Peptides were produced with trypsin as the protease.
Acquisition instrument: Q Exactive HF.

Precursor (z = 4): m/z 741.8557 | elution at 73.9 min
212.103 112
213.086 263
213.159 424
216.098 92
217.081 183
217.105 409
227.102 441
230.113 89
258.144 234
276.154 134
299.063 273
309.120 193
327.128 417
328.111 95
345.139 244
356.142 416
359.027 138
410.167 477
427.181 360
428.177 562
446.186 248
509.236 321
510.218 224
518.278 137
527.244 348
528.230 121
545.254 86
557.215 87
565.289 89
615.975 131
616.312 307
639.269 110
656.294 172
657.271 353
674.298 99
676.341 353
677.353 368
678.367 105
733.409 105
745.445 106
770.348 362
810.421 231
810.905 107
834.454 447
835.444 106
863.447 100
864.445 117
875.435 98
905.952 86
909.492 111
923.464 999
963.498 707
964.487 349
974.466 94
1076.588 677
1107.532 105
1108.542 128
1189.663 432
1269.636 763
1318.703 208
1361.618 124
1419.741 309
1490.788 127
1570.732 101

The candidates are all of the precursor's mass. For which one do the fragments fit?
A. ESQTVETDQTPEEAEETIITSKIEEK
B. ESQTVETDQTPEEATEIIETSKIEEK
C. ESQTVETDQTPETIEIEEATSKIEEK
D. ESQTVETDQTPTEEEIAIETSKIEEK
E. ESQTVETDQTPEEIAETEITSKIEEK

ESQTVETDQTPEEATEIIETSKIEEK, candidate B. Series b and y, matched ions: 14 for A, 18 for B, 12 for C, 13 for D and 14 for E.

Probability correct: 0.99
Fragment annotation:
mz,ion
276.154,y2+
518.278,y4+
733.409,y6+
834.454,y7+
963.498,y8+
1076.588,y9+
1189.663,y10+
1318.703,y11+
1419.741,y12+
1490.788,y13+
810.421,y14++
923.464,y16++
615.975,y16+++
217.081,b2+
345.139,b3+
446.186,b4+
545.254,b5+
674.298,b6+
258.144,y2-H2O+
327.128,b3-H2O+
328.111,b3-NH3+
428.177,b4-H2O+
527.244,b5-H2O+
528.230,b5-NH3+
657.271,b6-NH3+
212.103,int(QT-H2O)
216.098,int(SQ)
227.102,int(PE)
230.113,int(QT)
356.142,int(PEE)
427.181,int(PEEA)